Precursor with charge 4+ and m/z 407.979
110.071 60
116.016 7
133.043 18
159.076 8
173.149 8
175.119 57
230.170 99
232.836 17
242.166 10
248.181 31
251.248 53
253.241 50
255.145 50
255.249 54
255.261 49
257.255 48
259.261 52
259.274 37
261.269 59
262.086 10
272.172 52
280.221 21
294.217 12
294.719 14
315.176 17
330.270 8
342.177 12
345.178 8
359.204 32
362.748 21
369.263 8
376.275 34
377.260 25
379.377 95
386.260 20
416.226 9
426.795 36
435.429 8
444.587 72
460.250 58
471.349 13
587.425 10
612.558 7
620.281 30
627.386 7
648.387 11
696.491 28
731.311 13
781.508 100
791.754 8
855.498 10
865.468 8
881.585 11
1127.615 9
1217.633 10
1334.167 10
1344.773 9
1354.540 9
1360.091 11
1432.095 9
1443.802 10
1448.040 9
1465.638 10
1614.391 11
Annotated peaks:
  175.119 y1 +R
  272.172 y2 +P
  359.204 y3 +S
  460.250 y4 +T
  620.281 y5 +C(cam)
  587.425 b1 +(tmt)-K(tmt)
  294.217 b1^2+
  362.748 b2^2+ +H
  242.166 b2^3+
  781.508 b3 +G
  255.145 y2-NH3
  342.177 y3-NH3
  731.311 y6-H2O
  696.491 a2
  110.071 immonium H
  133.043 immonium C(cam)
  230.170 whole tag
Match: (tmt)-K(tmt)HGVEC(cam)TSPR (99%)
Modifications: a TMT 6/10/11-plex tag on the N-terminus, a TMT 6/10/11-plex tag on K1 and carbamidomethylation on C6 | Molecular formula: C63[13C]8H119N19[15N]2O20S | Matched intensity: 39% | Backbone bonds with an ion: 8 of 9 | Source protein: Lysyl-tRNA synthetase, class II (MGAL_10B014535, A0A8B6DHK3) | Location: 157-166 | Organism: Mytilus galloprovincialis

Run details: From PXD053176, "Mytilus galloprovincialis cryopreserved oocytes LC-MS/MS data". The sample material stems from Mytilus galloprovincialis. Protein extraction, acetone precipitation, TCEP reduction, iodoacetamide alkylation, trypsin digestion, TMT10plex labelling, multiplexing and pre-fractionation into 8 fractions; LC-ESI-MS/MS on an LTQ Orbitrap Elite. Sample details: material: oocytes; multiplexed conditions: seawater control, DMSO 1.5 M, ethylene glycol 1.5 M, each cryoprotectant with flash freezing or monitored slow freezing; fraction: 5. Proteolysis was carried out with trypsin. Instrument: LTQ Orbitrap Elite.